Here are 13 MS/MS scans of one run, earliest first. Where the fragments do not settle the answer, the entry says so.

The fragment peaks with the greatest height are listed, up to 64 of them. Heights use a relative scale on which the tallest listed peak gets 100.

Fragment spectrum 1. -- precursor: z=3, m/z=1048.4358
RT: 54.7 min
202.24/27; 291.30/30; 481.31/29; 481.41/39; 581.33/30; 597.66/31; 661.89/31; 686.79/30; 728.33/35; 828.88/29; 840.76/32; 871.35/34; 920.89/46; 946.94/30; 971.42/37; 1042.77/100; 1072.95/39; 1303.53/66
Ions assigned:
m/z 728.33: y6
m/z 1303.53: y12
m/z 871.35: b15++
m/z 920.89: b16++ +V
m/z 971.42: b17++ +T
m/z 1042.77: prec-NH3+++
Top candidate: [Formyl]-NKDQSEQETSDADQHVTSNASDSESSYR
Match probability: 15%
Also possible: NKDQS[Formyl]EQETSDADQHVTSNASDSESSYR [5%]; NKDQSEQETS[Formyl]DADQHVTSNASDSESSYR [5%]

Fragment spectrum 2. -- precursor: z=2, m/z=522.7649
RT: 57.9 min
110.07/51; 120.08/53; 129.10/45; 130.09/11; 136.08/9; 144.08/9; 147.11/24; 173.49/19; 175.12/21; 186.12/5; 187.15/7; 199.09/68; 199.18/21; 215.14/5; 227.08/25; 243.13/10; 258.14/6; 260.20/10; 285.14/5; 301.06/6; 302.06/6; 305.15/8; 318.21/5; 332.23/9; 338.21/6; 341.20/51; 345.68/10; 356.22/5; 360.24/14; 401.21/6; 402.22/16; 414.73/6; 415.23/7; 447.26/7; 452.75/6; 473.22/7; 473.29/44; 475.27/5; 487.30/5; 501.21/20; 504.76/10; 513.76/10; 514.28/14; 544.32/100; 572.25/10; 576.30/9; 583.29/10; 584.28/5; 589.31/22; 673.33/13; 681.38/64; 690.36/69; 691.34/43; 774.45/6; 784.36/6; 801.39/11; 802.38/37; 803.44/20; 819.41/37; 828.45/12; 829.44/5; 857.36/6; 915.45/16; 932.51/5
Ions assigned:
m/z 175.12: y1 +R
m/z 473.29: y4 +GQL
m/z 544.32: y5 +A
m/z 681.38: y6 +H
m/z 341.20: y6++
m/z 828.45: y7 +F
m/z 414.73: y7++
m/z 501.21: b4
m/z 572.25: b5 +A
m/z 473.22: a4
m/z 513.76: prec-H2O++
m/z 110.07: imm. H
m/z 120.08: imm. F
Top candidate: [Formyl]-STFHAGQLR
Match probability: 40%
Also possible: S[Formyl]TFHAGQLR [35%]; ST[Formyl]FHAGQLR [15%]
Protein match: Serine/threonine-protein kinase MARK2 (MARK2, Q7KZI7)

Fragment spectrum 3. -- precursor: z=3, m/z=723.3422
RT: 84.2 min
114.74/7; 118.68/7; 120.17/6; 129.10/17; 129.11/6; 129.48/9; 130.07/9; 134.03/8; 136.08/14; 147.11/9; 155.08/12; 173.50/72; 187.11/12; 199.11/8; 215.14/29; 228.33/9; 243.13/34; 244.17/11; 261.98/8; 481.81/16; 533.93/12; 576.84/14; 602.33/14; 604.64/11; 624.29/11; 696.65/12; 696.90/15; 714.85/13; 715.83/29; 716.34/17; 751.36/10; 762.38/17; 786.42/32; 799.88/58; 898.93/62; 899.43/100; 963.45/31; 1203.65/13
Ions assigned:
m/z 715.83: y13++
m/z 751.36: y14++ +A
m/z 799.88: y15++ +P
m/z 898.93: y17++ +PT
m/z 963.45: y18++ +E
m/z 243.13: b2 +LE
m/z 215.14: a2
m/z 129.11: imm. R
m/z 136.08: imm. Y
m/z 899.43: y17++ M+1
Top candidate: LEEPTPAPSTSYSPQADSLR with a sodium ion in place of a proton (+21.982 Da) (unlocalised)
Match probability: 40%

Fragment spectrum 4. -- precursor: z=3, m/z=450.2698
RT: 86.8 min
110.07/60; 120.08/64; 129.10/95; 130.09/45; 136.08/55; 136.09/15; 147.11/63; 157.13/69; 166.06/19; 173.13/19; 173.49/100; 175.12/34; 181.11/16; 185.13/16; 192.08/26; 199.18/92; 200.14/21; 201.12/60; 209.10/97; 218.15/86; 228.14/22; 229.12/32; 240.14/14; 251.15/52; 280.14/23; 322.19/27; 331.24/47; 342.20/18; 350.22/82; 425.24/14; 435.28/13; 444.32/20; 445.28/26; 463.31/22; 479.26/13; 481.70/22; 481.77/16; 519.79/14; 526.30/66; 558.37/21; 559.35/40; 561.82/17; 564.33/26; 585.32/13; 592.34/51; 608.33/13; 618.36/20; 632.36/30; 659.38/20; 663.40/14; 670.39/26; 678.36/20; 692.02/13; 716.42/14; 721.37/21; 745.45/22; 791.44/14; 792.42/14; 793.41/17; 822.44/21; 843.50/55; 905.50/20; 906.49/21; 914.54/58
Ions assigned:
m/z 147.11: y1 +K
m/z 218.15: y2 +A
m/z 331.24: y3 +L
m/z 445.28: y4 +N
m/z 558.37: y5 +L
m/z 843.50: y8 +GS[Formyl]L
m/z 914.54: y9 +A
m/z 526.30: y10++ +H
m/z 561.82: y11++ +A
m/z 618.36: y12++ +I
m/z 435.28: b4
m/z 678.36: b7 +AGS[Formyl]
m/z 791.44: b8 +L
m/z 129.10: y1-H2O
m/z 130.09: y1-NH3
m/z 200.14: y2-H2O
m/z 201.12: y2-NH3
m/z 199.18: a2
m/z 280.14: AHA internal
m/z 322.19: IAH internal
m/z 342.20: S[Formyl]LL internal
m/z 110.07: imm. H
Top candidate: LIAHAGS[Formyl]LLNLAK
Match probability: 85%
Cleavages seen: 11 of 12; Protein match: Nucleolar protein 58 (NOP58, Q9Y2X3); Order not shown by the fragments: G6-S7

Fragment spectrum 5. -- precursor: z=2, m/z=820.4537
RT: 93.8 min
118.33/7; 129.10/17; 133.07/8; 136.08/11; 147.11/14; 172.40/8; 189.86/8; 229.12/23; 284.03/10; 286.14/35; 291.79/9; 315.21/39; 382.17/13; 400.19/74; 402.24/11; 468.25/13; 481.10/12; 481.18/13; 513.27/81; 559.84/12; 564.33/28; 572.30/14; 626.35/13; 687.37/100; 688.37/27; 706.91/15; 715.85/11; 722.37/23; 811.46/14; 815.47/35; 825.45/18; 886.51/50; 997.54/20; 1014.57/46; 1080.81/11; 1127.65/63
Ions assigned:
m/z 147.11: y1 +K
m/z 315.21: y3 +PA
m/z 402.24: y4 +S
m/z 687.37: y7 +PTS
m/z 815.47: y8 +K
m/z 886.51: y9 +A
m/z 1014.57: y10 +Q
m/z 1127.65: y11 +L
m/z 564.33: y11++
m/z 229.12: b2 +[Formyl]-SL
m/z 286.14: b3 +G
m/z 400.19: b4 +N
m/z 513.27: b5 +I
m/z 626.35: b6 +L
m/z 825.45: b8 +QA
m/z 129.10: y1-H2O
m/z 572.30: y6-H2O
m/z 997.54: y10-NH3
m/z 382.17: b4-H2O
Top candidate: [Formyl]-SLGNILQAKPTSSPAK
Match probability: 85%
Also possible: S[Formyl]LGNILQAKPTSSPAK [5%]
Cleavages seen: 11 of 15; Protein match: Treacle protein (TCOF1, Q13428); Order not shown by the fragments: S1-L2, P10-S12, P14-A15

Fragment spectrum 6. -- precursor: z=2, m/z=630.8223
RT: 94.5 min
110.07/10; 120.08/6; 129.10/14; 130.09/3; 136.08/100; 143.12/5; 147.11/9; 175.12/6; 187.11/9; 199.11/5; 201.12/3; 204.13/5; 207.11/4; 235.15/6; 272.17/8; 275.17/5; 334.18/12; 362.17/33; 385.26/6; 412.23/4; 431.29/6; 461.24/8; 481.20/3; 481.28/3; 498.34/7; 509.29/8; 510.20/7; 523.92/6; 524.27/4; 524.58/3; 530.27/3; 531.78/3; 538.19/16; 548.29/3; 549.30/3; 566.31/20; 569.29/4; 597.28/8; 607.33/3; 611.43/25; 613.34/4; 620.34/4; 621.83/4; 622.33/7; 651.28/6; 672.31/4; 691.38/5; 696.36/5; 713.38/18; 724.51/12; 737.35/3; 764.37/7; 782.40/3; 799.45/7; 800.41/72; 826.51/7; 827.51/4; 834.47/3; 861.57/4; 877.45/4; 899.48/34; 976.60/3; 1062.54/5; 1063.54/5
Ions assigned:
m/z 147.11: y1 +K
m/z 204.13: y2 +G
m/z 275.17: y3 +A
m/z 412.23: y4 +H
m/z 509.29: y5 +P
m/z 566.31: y6 +G
m/z 713.38: y7 +F
m/z 800.41: y8 +S
m/z 899.48: y9 +V
m/z 1062.54: y10 +Y
m/z 531.78: y10++
m/z 199.11: b2 +[Formyl]-VA
m/z 362.17: b3 +Y
m/z 461.24: b4 +V
m/z 129.10: y1-H2O
m/z 130.09: y1-NH3
m/z 187.11: y2-NH3
m/z 696.36: y7-NH3
m/z 782.40: y8-H2O
m/z 530.27: b5-H2O
m/z 334.18: a3
m/z 110.07: imm. H
m/z 120.08: imm. F
m/z 136.08: imm. Y
m/z 1063.54: y10 M+1
Top candidate: [Formyl]-VAYVSFGPHAGK
Match probability: 90%
Cleavages seen: 10 of 11; Protein match: Large ribosomal subunit protein eL14 (RPL14, P50914); Order not shown by the fragments: V1-A2

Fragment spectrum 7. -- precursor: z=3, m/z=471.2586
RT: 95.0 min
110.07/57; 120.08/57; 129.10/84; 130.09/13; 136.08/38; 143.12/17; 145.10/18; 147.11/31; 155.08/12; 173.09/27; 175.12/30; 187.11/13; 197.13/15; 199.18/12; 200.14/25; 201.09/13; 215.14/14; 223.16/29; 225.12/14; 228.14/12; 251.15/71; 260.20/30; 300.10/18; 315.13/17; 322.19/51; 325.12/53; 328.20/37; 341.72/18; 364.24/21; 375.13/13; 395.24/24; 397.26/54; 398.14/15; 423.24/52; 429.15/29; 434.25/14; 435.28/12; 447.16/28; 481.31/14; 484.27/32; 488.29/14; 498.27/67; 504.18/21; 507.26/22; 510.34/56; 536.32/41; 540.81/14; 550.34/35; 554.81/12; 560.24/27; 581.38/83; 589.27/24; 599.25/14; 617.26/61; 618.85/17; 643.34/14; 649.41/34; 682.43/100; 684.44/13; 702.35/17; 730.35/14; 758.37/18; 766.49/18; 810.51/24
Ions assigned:
m/z 147.11: y1 +K
m/z 260.20: y2 +I
m/z 397.26: y3 +H
m/z 510.34: y4 +L
m/z 581.38: y5 +A
m/z 682.43: y6 +T
m/z 341.72: y6++
m/z 447.16: b3 +[Formyl]-C[Carboxymethyl]KE
m/z 560.24: b4 +L
m/z 617.26: b5 +G
m/z 730.35: b6 +I
m/z 129.10: y1-H2O
m/z 130.09: y1-NH3
m/z 300.10: b2-H2O
m/z 429.15: b3-H2O
m/z 599.25: b5-H2O
m/z 589.27: a5
m/z 702.35: a6
m/z 322.19: ALH internal
m/z 364.24: LHI internal
m/z 423.24: TALH internal
m/z 110.07: imm. H
Top candidate: [Formyl]-C[Carboxymethyl]KELGITALHIK
Match probability: 85%
Cleavages seen: 9 of 11; Protein match: Small ribosomal subunit protein uS11 (RPS14, P62263); Order not shown by the fragments: C1-E3

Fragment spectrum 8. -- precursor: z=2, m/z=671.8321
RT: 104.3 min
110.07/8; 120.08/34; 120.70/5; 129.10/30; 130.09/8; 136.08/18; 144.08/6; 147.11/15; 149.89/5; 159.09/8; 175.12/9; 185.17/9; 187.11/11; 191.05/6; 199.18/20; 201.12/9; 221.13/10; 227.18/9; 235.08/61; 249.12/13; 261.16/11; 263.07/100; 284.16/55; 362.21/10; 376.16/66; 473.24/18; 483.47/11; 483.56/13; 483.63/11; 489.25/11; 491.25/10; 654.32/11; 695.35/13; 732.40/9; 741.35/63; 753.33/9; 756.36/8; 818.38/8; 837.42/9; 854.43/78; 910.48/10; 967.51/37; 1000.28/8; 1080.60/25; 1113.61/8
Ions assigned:
m/z 147.11: y1 +K
m/z 261.16: y2 +N
m/z 362.21: y3 +T
m/z 491.25: y4 +T[Formyl]
m/z 654.32: y5 +Y
m/z 741.35: y6 +S
m/z 854.43: y7 +I
m/z 967.51: y8 +L
m/z 1080.60: y9 +L
m/z 263.07: b2 +TC[Carboxymethyl]
m/z 376.16: b3 +L
m/z 489.25: b4 +L
m/z 129.10: y1-H2O
m/z 130.09: y1-NH3
m/z 473.24: y4-H2O
m/z 837.42: y7-NH3
m/z 235.08: a2
m/z 199.18: LL-CO internal
m/z 201.12: IS internal
m/z 227.18: LL internal
m/z 136.08: imm. Y
Top candidate: TC[Carboxymethyl]LLISYT[Formyl]TNK
Match probability: 70%
Also possible: TC[Carboxymethyl]LLISYTT[Formyl]NK [15%]
Protein match: Cell division control protein 42 homolog (CDC42, P60953)

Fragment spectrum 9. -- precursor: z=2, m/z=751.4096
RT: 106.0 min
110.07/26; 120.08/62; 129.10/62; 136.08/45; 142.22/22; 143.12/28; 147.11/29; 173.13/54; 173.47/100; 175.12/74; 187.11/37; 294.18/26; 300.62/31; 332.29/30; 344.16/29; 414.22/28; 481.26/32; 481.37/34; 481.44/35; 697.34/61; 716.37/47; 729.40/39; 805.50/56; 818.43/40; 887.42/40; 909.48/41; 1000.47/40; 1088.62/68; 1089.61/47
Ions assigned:
m/z 175.12: y1 +R
m/z 805.50: y7
m/z 1088.62: y10 +PAD
m/z 414.22: b3 +[Formyl]-TQR
m/z 697.34: b6 +PAD
m/z 909.48: b8 +VI
m/z 120.08: imm. F
Top candidate: [Formyl]-TQRPADVIFATVR
Match probability: 35%

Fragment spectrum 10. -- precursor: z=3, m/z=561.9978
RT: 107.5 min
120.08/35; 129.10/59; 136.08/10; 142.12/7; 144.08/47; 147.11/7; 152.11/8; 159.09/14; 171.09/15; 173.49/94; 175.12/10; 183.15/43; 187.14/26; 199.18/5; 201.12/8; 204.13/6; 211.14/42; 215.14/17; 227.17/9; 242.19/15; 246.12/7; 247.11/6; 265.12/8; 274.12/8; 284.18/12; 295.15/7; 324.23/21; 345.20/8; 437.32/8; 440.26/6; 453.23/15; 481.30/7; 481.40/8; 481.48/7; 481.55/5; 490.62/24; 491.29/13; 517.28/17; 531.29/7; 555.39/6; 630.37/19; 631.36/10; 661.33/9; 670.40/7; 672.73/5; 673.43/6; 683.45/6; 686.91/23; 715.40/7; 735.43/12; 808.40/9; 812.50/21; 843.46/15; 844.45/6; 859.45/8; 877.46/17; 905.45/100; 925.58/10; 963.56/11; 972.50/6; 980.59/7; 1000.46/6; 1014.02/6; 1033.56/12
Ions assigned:
m/z 175.12: y1 +R
m/z 661.33: y6
m/z 808.40: y7 +F
m/z 905.45: y8 +P
m/z 453.23: y8++
m/z 1033.56: y9 +K
m/z 517.28: y9++
m/z 630.37: y11++ +IL
m/z 686.91: y12++ +L
m/z 735.43: y13++ +P
m/z 490.62: y13+++
m/z 215.14: b2 +LT
m/z 187.14: a2
m/z 324.23: PLI internal
m/z 437.32: PLIL internal
m/z 120.08: imm. F
Top candidate: LTPLILKPFGNS[Formyl]ISR
Match probability: 45%
Also possible: LTPLILKPFGNSIS[Formyl]R [45%]
Protein match: Delta(14)-sterol reductase LBR (LBR, Q14739)

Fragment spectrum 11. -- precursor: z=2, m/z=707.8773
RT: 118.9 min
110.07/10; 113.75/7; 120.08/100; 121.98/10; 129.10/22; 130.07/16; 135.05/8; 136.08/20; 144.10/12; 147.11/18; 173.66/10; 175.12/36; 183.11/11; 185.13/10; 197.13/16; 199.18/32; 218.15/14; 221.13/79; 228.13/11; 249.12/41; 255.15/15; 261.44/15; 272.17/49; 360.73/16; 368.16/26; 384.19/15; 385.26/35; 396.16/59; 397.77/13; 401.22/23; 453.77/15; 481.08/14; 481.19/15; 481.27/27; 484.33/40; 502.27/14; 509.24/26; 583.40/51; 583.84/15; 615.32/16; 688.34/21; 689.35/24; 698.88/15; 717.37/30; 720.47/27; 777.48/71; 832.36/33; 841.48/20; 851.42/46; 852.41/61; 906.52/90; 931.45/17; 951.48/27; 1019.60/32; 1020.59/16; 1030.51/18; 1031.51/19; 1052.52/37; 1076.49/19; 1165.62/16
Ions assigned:
m/z 175.12: y1 +R
m/z 272.17: y2 +P
m/z 385.26: y3 +I
m/z 484.33: y4 +V
m/z 583.40: y5 +V
m/z 360.73: y6++ +H
m/z 777.48: y7 +G
m/z 906.52: y8 +E
m/z 453.77: y8++
m/z 1019.60: y9 +I
m/z 583.84: y10++ +F
m/z 396.16: b3 +[Formyl]-YGF
m/z 509.24: b4 +I
m/z 832.36: b7 +EGH
m/z 1030.51: b9 +VV
m/z 255.15: y2-NH3
m/z 368.16: a3
m/z 698.88: prec-H2O++
m/z 110.07: imm. H
m/z 120.08: imm. F
m/z 136.08: imm. Y
m/z 1031.51: b9 M+1
Top candidate: [Formyl]-YGFIEGHVVIPR
Match probability: 90%
Cleavages seen: 10 of 11; Protein match: CD44 antigen (CD44, P16070); Order not shown by the fragments: Y1-G2

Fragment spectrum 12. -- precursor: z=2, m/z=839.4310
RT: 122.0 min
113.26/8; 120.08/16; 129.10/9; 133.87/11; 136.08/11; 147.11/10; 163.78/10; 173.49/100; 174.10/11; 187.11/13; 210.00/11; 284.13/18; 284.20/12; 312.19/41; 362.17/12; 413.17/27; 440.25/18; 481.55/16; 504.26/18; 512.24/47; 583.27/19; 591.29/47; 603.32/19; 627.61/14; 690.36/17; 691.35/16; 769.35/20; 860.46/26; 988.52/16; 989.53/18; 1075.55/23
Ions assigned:
m/z 504.26: y5
m/z 591.29: y6 +S
m/z 690.36: y7 +V
m/z 860.46: y9 +GL
m/z 1075.55: y11 +SQ
m/z 312.19: b3 +[Formyl]-LGL
m/z 440.25: b4 +Q
m/z 603.32: b5 +Y
m/z 988.52: b9
m/z 284.20: a3
m/z 136.08: imm. Y
m/z 989.53: b9 M+1
Top candidate: [Formyl]-LGLQYSQGLVSGSNAR
Match probability: 40%

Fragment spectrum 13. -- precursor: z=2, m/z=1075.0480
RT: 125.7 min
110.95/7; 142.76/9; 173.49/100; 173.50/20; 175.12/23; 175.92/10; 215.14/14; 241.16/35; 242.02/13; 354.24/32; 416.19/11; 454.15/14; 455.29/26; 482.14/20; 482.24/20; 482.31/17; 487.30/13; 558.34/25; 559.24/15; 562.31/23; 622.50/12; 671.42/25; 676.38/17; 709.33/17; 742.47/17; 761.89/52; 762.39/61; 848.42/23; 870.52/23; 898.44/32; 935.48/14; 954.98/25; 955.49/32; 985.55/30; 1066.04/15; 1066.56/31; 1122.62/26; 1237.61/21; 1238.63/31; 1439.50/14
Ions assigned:
m/z 175.12: y1 +R
m/z 487.30: y4 +QAI
m/z 558.34: y5 +A
m/z 671.42: y6 +L
m/z 742.47: y7 +A
m/z 870.52: y8 +Q
m/z 985.55: y9 +D
m/z 1122.62: y10 +H
m/z 1237.61: y11 +D
m/z 761.89: y14++ +GDI
m/z 898.44: y17++ +TGD
m/z 954.98: y18++ +I
m/z 241.16: b2 +[Formyl]-IV
m/z 354.24: b3 +I
m/z 455.29: b4 +T
m/z 1066.04: prec-H2O++
m/z 1066.56: prec-NH3++
m/z 215.14: IT internal
m/z 762.39: y14++ M+1
m/z 955.49: y18++ M+1
Top candidate: [Formyl]-IVITGDGDIDHDQALAQAIR
Match probability: 90%
Cleavages seen: 13 of 19; Protein match: Band 4.1-like protein 2 (EPB41L2, O43491); Order not shown by the fragments: I1-V2, G5-D6, G7-I9, Q17-I19

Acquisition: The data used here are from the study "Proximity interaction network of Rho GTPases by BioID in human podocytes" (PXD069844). Organism: Homo sapiens. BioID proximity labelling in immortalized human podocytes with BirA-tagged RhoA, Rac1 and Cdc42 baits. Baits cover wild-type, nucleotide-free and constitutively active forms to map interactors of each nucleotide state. Conditions of this sample: material: immortalized podocytes, streptavidin pulldown; treatment: BioID bait Cdc42; genotype: wild type. Protein cleavage by trypsin. The measurements were made on Orbitrap Fusion.